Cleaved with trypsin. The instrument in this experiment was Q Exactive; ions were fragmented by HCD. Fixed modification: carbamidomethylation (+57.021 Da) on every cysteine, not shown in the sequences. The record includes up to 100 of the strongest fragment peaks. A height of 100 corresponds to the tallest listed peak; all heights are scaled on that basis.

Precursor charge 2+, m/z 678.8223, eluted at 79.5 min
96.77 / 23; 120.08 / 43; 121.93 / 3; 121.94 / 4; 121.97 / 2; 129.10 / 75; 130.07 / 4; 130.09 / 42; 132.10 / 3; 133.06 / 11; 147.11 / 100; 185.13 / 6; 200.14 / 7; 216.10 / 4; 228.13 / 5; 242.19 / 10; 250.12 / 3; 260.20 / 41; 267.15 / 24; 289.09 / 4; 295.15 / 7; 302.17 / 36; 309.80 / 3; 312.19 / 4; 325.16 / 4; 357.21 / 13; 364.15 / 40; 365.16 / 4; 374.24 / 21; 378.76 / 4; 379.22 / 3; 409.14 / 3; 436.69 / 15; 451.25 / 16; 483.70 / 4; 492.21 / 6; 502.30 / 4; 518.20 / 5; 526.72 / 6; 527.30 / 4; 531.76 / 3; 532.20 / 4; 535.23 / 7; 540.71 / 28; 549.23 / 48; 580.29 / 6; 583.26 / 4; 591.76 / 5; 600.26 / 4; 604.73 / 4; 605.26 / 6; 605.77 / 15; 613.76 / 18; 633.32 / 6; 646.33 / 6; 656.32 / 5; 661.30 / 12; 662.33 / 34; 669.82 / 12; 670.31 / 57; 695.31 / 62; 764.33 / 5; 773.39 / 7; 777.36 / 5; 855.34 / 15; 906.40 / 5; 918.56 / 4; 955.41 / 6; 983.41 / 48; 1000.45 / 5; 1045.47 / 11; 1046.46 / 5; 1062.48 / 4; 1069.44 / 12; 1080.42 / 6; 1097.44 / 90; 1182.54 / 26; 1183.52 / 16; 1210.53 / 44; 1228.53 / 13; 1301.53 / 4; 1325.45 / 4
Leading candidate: FFREDCQNLK
Confidence in the match: 0.99
Could also be: none
Precursor error: +0.6 ppm
Matched intensity: 72%
Backbone bonds with an ion: 8 of 9
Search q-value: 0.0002
Precursor neutral mass: 1355.630 Da
Labelled peaks: 147.11 [y1+]; 1097.44 [b8+]; 129.10 [y1-H2O+]; 695.31 [b5+]; 670.31 [precursor-NH3++]; 549.23 [b8++]; 983.41 [b7+]; 1210.53 [b9+]; 120.08 [Imm-F]; 130.09 [y1-NH3+]; 260.20 [y2+]; 662.33 [y5+]; 540.71 [b8-NH3++]; 1182.54 [a9+]; 267.15 [a2+]; 374.24 [y3+]; 451.25 [b3+]; 855.34 [b6+]; 605.77 [b9++]; 357.21 [y3-NH3+]; 669.82 [precursor-H2O++]; 1045.47 [y8-NH3+]; 242.19 [y2-H2O+]; 200.14 [internal NL-CO]; 295.15 [b2+]; 580.29 [b4+]; 955.41 [a7+]; 1080.42 [b8-NH3+]; 492.21 [b7++]; 228.13 [internal NL]; 777.36 [y6+]; 906.40 [y7+]; 502.30 [y4+]; 531.76 [y8++]